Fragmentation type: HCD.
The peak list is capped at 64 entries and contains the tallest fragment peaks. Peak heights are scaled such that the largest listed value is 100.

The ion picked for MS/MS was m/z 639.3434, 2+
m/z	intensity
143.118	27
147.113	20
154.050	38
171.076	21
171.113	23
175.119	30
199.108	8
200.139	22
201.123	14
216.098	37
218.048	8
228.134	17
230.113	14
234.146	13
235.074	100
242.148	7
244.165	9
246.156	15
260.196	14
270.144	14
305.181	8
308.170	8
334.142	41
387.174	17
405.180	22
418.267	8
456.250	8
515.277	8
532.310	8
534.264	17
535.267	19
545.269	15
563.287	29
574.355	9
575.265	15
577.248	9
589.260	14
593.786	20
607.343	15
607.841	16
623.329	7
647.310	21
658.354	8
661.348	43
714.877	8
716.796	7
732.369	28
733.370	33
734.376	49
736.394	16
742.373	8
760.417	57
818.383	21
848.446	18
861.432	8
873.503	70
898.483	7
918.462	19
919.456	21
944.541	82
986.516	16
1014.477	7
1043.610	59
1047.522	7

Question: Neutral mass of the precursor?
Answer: 1276.672 Da = 2 × (m/z − 1.00728).

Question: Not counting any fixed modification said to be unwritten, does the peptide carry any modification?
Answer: Yes. To report: oxidation on M2.

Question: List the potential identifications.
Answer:
1. SM(ox)VALVENLASK | 99%

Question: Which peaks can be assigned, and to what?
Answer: [(143.12, "int VA-CO"), (147.11, "y1"), (171.08, "b2-CH4SO"), (171.11, "int VA"), (200.14, "int NL-CO"), (228.13, "int NL"), (234.15, "y2"), (235.07, "b2"), (270.14, "b3-CH4SO"), (305.18, "y3"), (334.14, "b3"), (387.17, "b4-H2O"), (405.18, "b4"), (418.27, "y4"), (515.28, "y5-NH3"), (532.31, "y5"), (607.34, "parent-CH4SO++"), (607.84, "parent-CH4SO++ iso1"), (661.35, "y6"), (760.42, "y7"), (873.50, "y8"), (944.54, "y9"), (1043.61, "y10")]

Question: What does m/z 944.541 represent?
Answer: m/z 944.541 = y9; the last 9 residues (ALVENLASK), charge 1+.

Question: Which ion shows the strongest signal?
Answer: The ion at m/z 235.074 is b2, corresponding to the first 2 residues (SM), charge 1+.